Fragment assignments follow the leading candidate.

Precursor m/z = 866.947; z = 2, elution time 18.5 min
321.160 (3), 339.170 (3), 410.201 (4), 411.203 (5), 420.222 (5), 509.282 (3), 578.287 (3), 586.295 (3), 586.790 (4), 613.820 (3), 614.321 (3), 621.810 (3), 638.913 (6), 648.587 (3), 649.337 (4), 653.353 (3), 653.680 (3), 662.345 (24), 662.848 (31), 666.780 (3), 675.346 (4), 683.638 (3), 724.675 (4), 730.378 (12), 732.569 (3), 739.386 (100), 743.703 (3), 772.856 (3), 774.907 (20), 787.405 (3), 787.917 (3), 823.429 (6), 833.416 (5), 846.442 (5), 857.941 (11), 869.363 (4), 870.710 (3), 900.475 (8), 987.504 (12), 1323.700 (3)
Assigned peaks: y9 (900.475), y10 +S (987.504), y13(2+) +PAA (613.820), y14 +P (1323.700), y14(2+) (662.345), y16(2+) +PG (739.386), y17(2+) +A (774.907), y18(2+) +P (823.429), b5 (410.201), b8 +PPA (675.346), b10 +AS (833.416), y6-17 (614.321), y14-18(2+) (653.353), y16-18(2+) (730.378), b7-18 (586.295), precursor-18(2+) (857.941), internal PAPGP (420.222), y14(2+) M+1 (662.848)
Best candidate: SPAPGPPAASPTASAQTPK [fairly confident]
Modifications: none
Molecular formula: C75H121N21O26
Monoisotopic mass: 1731.8792 Da
Backbone bonds with an ion: 8 of 18
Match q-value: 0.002
Observed mass: 1731.879 Da

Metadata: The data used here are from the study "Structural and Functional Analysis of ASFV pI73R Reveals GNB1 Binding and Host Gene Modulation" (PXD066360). The specimen is from Sus scrofa domesticus. Experimental condition: strain: WSL (wild boar lung cell line); material: cells; genotype: overexpression of ASFV pI73R-GFP. The proteins were cleaved with trypsin. These spectra were measured on timsTOF Pro.